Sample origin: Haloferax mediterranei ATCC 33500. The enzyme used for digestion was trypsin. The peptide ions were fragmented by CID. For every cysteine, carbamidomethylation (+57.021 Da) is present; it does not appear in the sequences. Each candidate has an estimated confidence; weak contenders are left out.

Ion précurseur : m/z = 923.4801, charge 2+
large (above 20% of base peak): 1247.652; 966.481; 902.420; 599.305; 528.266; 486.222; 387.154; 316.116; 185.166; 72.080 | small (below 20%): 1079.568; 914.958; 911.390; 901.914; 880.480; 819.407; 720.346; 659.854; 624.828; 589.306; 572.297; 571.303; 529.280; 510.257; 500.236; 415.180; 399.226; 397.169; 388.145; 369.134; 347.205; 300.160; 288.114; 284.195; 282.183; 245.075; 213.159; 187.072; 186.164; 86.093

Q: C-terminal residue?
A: Arginine, symbol R.

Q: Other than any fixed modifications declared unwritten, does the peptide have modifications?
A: Nope.

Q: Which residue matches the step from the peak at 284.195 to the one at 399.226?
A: Observed 115.031, residue mass 115.027, matched to aspartate (D).

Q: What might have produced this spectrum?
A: VIADEAPALFVMNQATR
Match probability: 99%

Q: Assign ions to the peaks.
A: 347.21 is y3 | 589.31 is y5 | 720.35 is y6 | 819.41 is y7 | 966.48 is y8 | 1079.57 is y9 | 1247.65 is y11 | 659.85 is y12^2 | 213.16 is b2 | 284.20 is b3 | 399.23 is b4 | 528.27 is b5 | 599.31 is b6 | 880.48 is b9 | 571.30 is y5-H2O | 510.26 is b5-H2O | 185.17 is a2 | 914.96 is precursor-NH3^2 | 187.07 is int AD | 245.08 is int DE | 282.18 is int PAL | 316.12 is int ADE | 387.15 is int ADEA | 72.08 is V immonium

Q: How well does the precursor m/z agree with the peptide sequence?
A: The mass error is +0.1 ppm, as the calculated m/z is 923.4800.

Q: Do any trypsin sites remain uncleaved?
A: The peptide contains none.